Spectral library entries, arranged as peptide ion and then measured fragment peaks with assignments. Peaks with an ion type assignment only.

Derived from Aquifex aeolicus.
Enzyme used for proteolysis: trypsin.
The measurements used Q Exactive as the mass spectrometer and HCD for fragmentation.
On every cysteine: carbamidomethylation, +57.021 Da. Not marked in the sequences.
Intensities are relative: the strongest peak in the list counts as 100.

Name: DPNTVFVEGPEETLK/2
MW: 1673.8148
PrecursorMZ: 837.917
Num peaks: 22
185.092 8 a2
212.103 19 int. PN
213.087 10 b2
260.198 7 y2
310.103 6 b3-NH3
327.130 14 b3
356.146 8 int. PEE
410.167 50 b4-H2O
428.176 32 b4
499.247 10 a5
509.232 31 b5-H2O
527.246 18 b5
674.319 11 b6
716.381 8 y6
773.403 55 y7
884.435 9 y8-H2O
885.427 6 y8-NH3
1001.514 34 y9
1148.578 100 y10
1247.656 24 y11
1348.722 8 y12
1445.708 9 y13-NH3
Estimated probability: 99%

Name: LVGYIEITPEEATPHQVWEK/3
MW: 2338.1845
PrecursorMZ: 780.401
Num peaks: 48
185.165 100 a2
193.097 15 int. GY-CO
199.108 8 int. TP
213.160 49 b2
215.139 22 int. IT
221.092 14 int. GY
227.103 12 int. PE
243.134 35 int. IE
258.144 5 y2-H2O
270.181 38 b3
276.156 6 y2
320.161 14 int. VGY
326.171 11 int. EIT-H2O
328.150 4 int. TPE
334.176 25 int. GYI
344.182 8 int. EIT
356.146 15 int. PEE
356.217 11 int. IEI
405.250 38 a4
406.198 4 int. YIE
427.183 9 int. PEEA
433.245 17 b4
457.196 4 int. TPEE
457.267 7 int. IEIT
462.237 25 y3
463.219 27 int. GYIE
528.230 11 int. PEEAT
561.305 10 y4
675.373 5 b6
689.363 9 y5
716.846 9 y12-H2O 2+
725.852 79 y12 2+
767.369 5 y13-H2O 2+
776.375 42 y13 2+
826.421 7 y6
832.919 7 y14 2+
888.435 7 y15-H2O 2+
897.441 8 y15 2+
923.473 64 y7
953.983 6 y16 2+
1024.521 19 y8
1095.560 18 y9
1224.604 14 y10
1353.643 8 y11
1432.683 5 y12-H2O
1450.697 89 y12
1551.746 25 y13
1664.830 6 y14
Estimated probability: 99%